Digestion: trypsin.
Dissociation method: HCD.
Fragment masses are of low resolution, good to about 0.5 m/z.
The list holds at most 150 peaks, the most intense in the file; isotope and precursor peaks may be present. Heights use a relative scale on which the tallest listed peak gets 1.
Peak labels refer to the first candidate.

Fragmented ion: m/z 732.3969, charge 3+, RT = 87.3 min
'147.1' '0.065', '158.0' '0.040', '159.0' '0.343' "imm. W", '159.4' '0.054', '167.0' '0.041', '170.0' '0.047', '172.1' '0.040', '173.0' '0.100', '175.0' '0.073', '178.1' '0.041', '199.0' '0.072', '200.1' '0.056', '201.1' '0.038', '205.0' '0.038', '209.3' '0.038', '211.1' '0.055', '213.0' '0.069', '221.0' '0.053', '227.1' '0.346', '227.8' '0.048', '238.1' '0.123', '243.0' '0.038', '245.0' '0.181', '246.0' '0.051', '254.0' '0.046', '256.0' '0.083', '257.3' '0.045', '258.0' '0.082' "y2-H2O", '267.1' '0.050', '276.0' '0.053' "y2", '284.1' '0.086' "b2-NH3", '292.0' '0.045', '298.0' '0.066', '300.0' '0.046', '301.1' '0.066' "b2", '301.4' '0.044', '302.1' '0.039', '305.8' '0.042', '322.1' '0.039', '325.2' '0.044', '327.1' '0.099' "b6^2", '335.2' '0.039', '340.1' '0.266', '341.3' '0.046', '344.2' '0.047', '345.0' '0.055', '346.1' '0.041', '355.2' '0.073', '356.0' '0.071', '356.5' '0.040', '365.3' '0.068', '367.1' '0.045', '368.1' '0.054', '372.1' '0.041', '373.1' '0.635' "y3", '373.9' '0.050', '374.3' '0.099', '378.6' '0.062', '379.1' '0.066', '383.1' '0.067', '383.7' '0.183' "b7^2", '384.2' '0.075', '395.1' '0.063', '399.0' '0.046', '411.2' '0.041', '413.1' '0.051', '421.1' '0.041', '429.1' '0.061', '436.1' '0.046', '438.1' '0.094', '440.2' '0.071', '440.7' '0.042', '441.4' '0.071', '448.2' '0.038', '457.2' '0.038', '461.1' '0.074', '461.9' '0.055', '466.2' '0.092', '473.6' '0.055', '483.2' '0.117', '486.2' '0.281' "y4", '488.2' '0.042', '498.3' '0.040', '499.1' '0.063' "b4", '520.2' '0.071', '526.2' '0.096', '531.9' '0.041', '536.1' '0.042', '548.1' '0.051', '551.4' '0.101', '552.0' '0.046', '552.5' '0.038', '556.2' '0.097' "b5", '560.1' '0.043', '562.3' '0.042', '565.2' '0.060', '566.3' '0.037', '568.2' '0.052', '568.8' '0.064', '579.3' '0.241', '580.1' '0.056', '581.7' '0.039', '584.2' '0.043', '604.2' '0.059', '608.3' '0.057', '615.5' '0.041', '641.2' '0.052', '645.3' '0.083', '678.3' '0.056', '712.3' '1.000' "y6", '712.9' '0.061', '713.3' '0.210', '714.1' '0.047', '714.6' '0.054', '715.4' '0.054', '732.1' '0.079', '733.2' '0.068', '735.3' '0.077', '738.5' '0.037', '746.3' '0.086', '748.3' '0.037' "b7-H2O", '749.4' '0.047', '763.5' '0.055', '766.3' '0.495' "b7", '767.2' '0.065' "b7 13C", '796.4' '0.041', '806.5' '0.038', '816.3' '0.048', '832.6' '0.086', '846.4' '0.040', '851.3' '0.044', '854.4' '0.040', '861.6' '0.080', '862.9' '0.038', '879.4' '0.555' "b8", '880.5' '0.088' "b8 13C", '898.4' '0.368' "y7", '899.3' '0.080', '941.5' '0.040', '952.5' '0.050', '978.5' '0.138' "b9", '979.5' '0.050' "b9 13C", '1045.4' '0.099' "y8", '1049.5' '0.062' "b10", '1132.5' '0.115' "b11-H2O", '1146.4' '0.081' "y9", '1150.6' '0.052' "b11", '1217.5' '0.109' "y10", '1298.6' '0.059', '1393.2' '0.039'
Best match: D[Carbamidomethyl]KPTGPLLVATFWPELPEK [very low, 35%]; [Carbamidomethyl]-DKPTGPLLVATFWPELPEK [very low, 35%]; DK[Carbamidomethyl]PTGPLLVATFWPELPEK [very low, 15%]